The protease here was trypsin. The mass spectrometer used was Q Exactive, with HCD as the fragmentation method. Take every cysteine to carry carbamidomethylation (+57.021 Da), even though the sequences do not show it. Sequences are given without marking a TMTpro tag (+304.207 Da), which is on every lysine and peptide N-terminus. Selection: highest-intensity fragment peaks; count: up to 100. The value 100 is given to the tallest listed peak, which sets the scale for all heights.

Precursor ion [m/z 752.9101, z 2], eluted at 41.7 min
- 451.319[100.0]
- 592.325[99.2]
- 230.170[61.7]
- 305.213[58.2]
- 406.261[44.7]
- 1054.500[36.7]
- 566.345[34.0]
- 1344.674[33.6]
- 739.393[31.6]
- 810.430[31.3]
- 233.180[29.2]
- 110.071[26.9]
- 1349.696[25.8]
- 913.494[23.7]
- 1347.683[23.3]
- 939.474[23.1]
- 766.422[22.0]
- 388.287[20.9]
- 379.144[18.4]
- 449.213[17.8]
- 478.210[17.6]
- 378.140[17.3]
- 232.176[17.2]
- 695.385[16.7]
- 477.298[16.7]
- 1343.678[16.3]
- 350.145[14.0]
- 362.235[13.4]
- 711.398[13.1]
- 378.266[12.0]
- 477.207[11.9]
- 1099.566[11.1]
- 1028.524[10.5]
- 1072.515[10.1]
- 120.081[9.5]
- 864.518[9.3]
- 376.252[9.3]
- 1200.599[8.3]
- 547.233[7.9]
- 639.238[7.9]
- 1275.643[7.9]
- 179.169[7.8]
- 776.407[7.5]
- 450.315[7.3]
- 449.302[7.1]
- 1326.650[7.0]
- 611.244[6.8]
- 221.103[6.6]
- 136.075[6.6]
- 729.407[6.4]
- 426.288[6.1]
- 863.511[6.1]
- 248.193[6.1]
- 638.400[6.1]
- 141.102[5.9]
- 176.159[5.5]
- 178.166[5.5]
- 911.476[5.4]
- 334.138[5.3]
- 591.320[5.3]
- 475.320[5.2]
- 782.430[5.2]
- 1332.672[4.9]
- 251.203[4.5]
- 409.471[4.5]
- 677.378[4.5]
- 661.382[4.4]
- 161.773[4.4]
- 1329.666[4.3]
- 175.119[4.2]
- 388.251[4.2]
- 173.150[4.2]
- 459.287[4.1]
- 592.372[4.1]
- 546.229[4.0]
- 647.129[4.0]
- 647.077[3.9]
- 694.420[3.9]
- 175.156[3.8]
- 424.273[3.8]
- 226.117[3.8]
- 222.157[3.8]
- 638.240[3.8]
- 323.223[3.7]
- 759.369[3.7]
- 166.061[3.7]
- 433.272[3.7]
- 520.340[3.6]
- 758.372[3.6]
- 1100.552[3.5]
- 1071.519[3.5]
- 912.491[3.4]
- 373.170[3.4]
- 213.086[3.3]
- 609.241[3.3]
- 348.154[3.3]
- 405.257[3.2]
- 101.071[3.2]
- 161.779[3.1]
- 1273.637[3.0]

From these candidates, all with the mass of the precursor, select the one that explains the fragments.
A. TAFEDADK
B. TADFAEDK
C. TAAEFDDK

Select B (TADFAEDK).

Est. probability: 99%
Assignments:
| m/z | ion |
|---|---|
| 451.319 | y1 |
| 592.325 | b3 |
| 305.213 | intact tag |
| 406.261 | b1 |
| 1054.500 | b7 |
| 566.345 | y2 |
| 739.393 | b4 |
| 810.430 | b5 |
| 913.494 | y5 |
| 939.474 | b6 |
| 766.422 | y4 |
| 695.385 | y3 |
| 477.298 | b2 |
| 711.398 | a4 |
| 378.266 | a1 |
| 1099.566 | y7 |
| 1028.524 | y6 |
| 120.081 | F immonium |
| 449.302 | a2 |
| 911.476 | a6 |
| 334.138 | int. ADF |
| 782.430 | a5 |
| 677.378 | y3-H2O |
| 459.287 | b2-H2O |
| 348.154 | int. FAE |